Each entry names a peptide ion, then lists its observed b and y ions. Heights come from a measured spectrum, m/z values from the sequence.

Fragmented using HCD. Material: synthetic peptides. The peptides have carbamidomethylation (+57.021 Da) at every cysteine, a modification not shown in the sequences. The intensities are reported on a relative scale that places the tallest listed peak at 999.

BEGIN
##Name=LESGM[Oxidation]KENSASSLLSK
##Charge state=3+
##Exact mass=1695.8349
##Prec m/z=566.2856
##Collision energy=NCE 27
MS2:
    147.113: 20 "y1"
    234.145: 50 "y2"
    243.134: 260 "b2"
    330.166: 20 "b3"
    347.229: 30 "y3"
    496.721: 10 "b9++"
    547.345: 20 "y5"
    582.317: 20 "y11++"
    634.377: 110 "y6"
    655.835: 20 "y12++"
    684.345: 70 "y13++"
    727.861: 999 "y14++"
    792.383: 200 "y15++"
    792.446: 20 "y8"
    906.489: 30 "y9"
    1035.532: 20 "y10"
END

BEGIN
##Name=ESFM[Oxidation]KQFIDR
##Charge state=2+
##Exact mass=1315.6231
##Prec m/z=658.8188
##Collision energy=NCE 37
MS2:
    175.119: 819 "y1"
    217.082: 170 "b2"
    290.146: 260 "y2"
    364.150: 80 "b3"
    403.230: 250 "y3"
    403.730: 130 "y6++"
    477.247: 90 "y7++"
    550.298: 859 "y4"
    550.781: 50 "y8++"
    594.298: 50 "y9++"
    678.357: 999 "y5"
    767.339: 10 "b6"
    806.452: 789 "y6"
    953.487: 80 "y7"
    1100.556: 20 "y8"
END

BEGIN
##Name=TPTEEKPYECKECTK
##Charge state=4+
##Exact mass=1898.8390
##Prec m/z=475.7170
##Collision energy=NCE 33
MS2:
    147.113: 240 "y1"
    199.108: 230 "b2"
    248.160: 80 "y2"
    300.155: 40 "b3"
    333.168: 30 "y5++"
    405.511: 270 "y9+++"
    408.191: 130 "y3"
    413.183: 280 "y6++"
    429.198: 50 "b4"
    448.209: 40 "y10+++"
    477.705: 60 "y7++"
    491.223: 40 "y11+++"
    534.238: 30 "y12+++"
    537.234: 270 "y4"
    558.241: 50 "b5"
    559.236: 230 "y8++"
    567.920: 470 "y13+++"
    600.271: 440 "y14+++"
    607.763: 999 "y9++"
    665.329: 130 "y5"
    671.810: 160 "y10++"
    736.331: 240 "y11++"
    800.853: 180 "y12++"
    825.359: 200 "y6"
    851.377: 260 "y13++"
    954.402: 140 "y7"
    1117.465: 70 "y8"
    1214.518: 300 "y9"
END

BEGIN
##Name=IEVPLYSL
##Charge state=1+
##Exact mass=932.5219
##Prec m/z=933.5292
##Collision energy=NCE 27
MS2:
    243.134: 60 "b2"
    342.202: 50 "b3"
    382.197: 90 "y3"
    439.255: 50 "b4"
    552.339: 80 "b5"
    592.334: 999 "y5"
    691.403: 120 "y6"
    715.403: 180 "b6"
    802.435: 60 "b7"
END

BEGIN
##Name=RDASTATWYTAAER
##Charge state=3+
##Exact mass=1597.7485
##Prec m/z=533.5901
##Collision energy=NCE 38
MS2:
    175.119: 789 "y1"
    272.135: 40 "b2"
    304.162: 70 "y2"
    343.172: 30 "b3"
    375.199: 180 "y3"
    430.204: 80 "b4"
    446.236: 440 "y4"
    531.252: 240 "b5"
    547.283: 999 "y5"
    602.289: 390 "b6"
    703.337: 509 "b7"
    710.347: 829 "y6"
    889.416: 200 "b8"
    896.426: 210 "y7"
    1052.480: 30 "b9"
END

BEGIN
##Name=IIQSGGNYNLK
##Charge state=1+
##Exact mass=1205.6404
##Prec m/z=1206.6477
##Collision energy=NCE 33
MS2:
    147.113: 70 "y1"
    227.175: 150 "b2"
    260.197: 120 "y2"
    355.234: 340 "b3"
    374.240: 480 "y3"
    442.266: 110 "b4"
    537.303: 669 "y4"
    556.309: 120 "b6"
    651.346: 310 "y5"
    670.352: 280 "b7"
    708.367: 420 "y6"
    765.389: 569 "y7"
    833.415: 360 "b8"
    852.421: 999 "y8"
    947.458: 190 "b9"
    980.480: 390 "y9"
    1060.542: 250 "b10"
    1093.564: 170 "y10"
END

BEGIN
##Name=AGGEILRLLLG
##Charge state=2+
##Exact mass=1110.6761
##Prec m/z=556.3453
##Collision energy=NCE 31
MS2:
    129.066: 90 "b2"
    186.087: 100 "b3"
    189.123: 619 "y2"
    315.130: 250 "b4"
    349.203: 200 "b7++"
    405.745: 290 "b8++"
    428.214: 100 "b5"
    462.287: 110 "b9++"
    571.393: 130 "y5"
    684.477: 519 "y6"
    697.399: 240 "b7"
    797.561: 470 "y7"
    810.483: 500 "b8"
    923.567: 999 "b9"
    983.625: 130 "y9"
    1040.646: 70 "y10"
END